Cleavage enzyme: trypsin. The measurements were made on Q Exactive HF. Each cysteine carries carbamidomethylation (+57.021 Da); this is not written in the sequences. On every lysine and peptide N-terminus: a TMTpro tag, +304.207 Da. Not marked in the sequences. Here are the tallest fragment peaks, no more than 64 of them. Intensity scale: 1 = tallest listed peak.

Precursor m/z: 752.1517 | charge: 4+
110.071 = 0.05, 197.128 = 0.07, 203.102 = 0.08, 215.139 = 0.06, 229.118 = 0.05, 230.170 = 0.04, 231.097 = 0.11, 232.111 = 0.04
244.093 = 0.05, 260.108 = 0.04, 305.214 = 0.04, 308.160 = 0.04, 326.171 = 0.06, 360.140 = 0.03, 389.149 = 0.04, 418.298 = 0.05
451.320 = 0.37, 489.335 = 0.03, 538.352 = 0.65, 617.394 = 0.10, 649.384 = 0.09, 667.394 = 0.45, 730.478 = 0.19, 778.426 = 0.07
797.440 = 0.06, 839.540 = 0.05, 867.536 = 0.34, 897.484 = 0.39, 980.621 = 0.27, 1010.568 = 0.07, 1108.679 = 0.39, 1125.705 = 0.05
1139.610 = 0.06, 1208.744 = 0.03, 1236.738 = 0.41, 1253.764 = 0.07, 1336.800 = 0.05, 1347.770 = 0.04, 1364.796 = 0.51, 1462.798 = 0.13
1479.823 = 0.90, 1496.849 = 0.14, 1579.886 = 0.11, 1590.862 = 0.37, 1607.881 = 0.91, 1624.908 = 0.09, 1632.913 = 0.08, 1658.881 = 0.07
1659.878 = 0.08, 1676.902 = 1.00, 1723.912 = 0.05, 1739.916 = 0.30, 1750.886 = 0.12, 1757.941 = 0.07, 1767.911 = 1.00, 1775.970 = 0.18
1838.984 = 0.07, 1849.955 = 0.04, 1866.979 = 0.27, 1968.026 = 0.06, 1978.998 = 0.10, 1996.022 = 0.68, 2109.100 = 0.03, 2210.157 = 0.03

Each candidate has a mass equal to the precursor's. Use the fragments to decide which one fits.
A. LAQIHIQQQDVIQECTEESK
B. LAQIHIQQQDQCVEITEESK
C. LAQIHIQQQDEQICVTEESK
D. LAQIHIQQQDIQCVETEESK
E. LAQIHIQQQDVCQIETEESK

Candidate B. Count the b and y ions that match: 16 for A, 22 for B, 16 for C, 16 for D and 18 for E.

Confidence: 99%
Labelled peaks: {"451.32": "y1", "538.35": "y2", "667.39": "y3", "897.48": "y5", "1010.57": "y6", "1139.61": "y7", "418.30": "b1", "489.34": "b2", "617.39": "b3", "730.48": "b4", "867.54": "b5", "980.62": "b6", "1108.68": "b7", "1236.74": "b8", "1364.80": "b9", "1479.82": "b10", "1607.88": "b11", "1767.91": "b12", "1866.98": "b13", "1996.02": "b14", "2109.10": "b15", "2210.16": "b16", "649.38": "y3-H2O", "778.43": "y4-H2O", "1347.77": "b9-NH3", "1462.80": "b10-NH3", "1590.86": "b11-NH3", "1750.89": "b12-NH3", "1849.96": "b13-NH3", "1979.00": "b14-NH3", "839.54": "a5", "1208.74": "a8", "1336.80": "a9", "1579.89": "a11", "1739.92": "a12", "1838.98": "a13", "1968.03": "a14", "197.13": "int(IT-H2O)", "203.10": "int(TE-CO)", "215.14": "int(IT)", "229.12": "int(VE)", "231.10": "int(TE)", "232.11": "int(CV-CO)", "244.09": "int(QD)", "260.11": "int(CV)", "360.14": "int(TEE)", "389.15": "int(CVE)", "110.07": "imm(H)", "305.21": "cleaved tag"}